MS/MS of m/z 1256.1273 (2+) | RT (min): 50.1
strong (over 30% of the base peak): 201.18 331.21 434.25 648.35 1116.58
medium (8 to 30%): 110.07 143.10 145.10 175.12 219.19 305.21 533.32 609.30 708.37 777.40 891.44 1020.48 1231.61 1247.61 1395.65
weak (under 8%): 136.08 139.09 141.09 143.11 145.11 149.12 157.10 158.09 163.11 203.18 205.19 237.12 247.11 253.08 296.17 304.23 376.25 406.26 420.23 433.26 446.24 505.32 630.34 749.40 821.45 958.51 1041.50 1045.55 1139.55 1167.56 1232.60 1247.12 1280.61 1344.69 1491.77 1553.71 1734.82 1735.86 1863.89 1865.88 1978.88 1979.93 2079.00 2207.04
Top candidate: [iTRAQ8plex]-EVDENEFIDASHLVYDGVR, 0.90
PTMs: an iTRAQ 8-plex tag on the N-terminus | Calculated monoisotopic mass: 2510.2232 Da | Backbone bonds with an ion: 17 of 18 | Order not fixed by the main ion series: G17-V18
Peak identities: 331.21: y3 | 434.25: b1 | 648.35: b3 | 1116.58: y10 | 175.12: y1 | 533.32: b2 | 1020.48: b6 | 110.07: H immonium | 1395.65: b9 | 1231.61: y11 | 777.40: b4 | 609.30: y5 | 891.44: b5 | 1247.61: parent-NH3^2 | 708.37: y6 | 1167.56: b7 | 505.32: a2 | 1491.77: y13 | 1045.55: y9 | 821.45: y7 | 406.26: a1 | 136.08: Y immonium | 1344.69: y12 | 1863.89: y16 | 958.51: y8 | 446.24: y4 | 1247.12: parent-H2O^2 | 1978.88: y17 | 158.09: y1-NH3 | 749.40: a4 | 1734.82: y15 | 1139.55: a7 | 1280.61: b8 | 1553.71: b11 | 630.34: b3-H2O | 157.10: internal GV

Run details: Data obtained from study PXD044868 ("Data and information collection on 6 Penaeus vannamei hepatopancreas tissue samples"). Biological source: Penaeus vannamei. The sample: material: hepatopancreas; treatment: white spot syndrome virus infection; time: 12 h post infection. Protease: trypsin. Instrument = Q Exactive HF.